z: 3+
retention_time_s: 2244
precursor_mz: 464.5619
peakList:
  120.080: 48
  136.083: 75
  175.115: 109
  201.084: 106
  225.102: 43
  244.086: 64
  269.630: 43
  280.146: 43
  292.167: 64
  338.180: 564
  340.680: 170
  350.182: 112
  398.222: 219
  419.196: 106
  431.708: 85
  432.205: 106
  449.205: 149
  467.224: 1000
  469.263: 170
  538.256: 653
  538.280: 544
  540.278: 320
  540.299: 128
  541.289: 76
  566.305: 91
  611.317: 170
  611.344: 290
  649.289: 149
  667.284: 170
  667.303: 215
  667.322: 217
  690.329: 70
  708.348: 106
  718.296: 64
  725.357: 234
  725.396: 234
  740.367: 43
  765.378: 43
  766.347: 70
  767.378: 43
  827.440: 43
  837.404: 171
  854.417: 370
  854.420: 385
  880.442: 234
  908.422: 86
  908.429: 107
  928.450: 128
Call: FIHAAANEAEYR (0.99)
Theoretical neutral mass: 1390.6630 Da; Mass error: +0.7 ppm; Share of listed intensity explained: 46%; Cleavages seen: 7 of 11; Measured neutral mass: 1390.664 Da
Assignments: 120.08 (imm. F); 269.63 (y(4)++); 338.18 (y(2)); 398.22 (b(3)); 419.20 (b(8)-NH3++); 467.22 (y(3)); 469.26 (b(4)); 538.26 (y(4)); 540.30 (b(5)); 649.29 (y(5)-H2O); 667.30 (y(5)); 708.35 (b(7)-NH3); 837.40 (b(8)-NH3); 854.42 (b(8)); 908.43 (b(9)-NH3)

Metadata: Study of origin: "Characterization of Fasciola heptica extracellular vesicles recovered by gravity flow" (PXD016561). The sample was taken from Fasciola hepatica. Enzyme: trypsin.